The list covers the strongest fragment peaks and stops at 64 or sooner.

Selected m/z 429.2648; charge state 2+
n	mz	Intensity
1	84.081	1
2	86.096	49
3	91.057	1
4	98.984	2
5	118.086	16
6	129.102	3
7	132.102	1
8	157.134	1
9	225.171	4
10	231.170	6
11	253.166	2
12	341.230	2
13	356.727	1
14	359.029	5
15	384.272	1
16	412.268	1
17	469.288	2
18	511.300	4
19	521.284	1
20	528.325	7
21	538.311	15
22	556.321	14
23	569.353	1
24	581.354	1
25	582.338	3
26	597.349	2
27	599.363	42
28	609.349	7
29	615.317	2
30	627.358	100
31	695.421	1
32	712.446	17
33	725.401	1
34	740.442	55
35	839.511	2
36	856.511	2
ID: RLAAGSAIV
Assignment confidence: firm, 99%
Molecular formula: C37H68N12O11
Error: +2.3 ppm
Bond coverage: 6 of 8
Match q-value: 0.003
Taxon: Homo sapiens
Precursor neutral mass: 856.515 Da
Peak annotations: 86.096 [immonium L/I]; 118.086 [y1]; 231.170 [y2]; 253.166 [b2-17]; 341.230 [b3]; 384.272 [a4]; 412.268 [b4]; 469.288 [b5]; 528.325 [a6]; 538.311 [b6-18]; 556.321 [b6]; 599.363 [a7]; 609.349 [b7-18]; 627.358 [b7]; 712.446 [a8]; 740.442 [b8]

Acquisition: Sample: Homo sapiens. Experimental condition: run type: fraction series; strain: SK-N-MC expressing HLA-A*02:01; material: cells; health: Ewing sarcoma; treatment: untreated; extract: HLA class I peptides (bb7.2 immunoprecipitation); fraction: 6. No digest: the peptides were measured without adding a protease. MS/MS acquired on Orbitrap Fusion.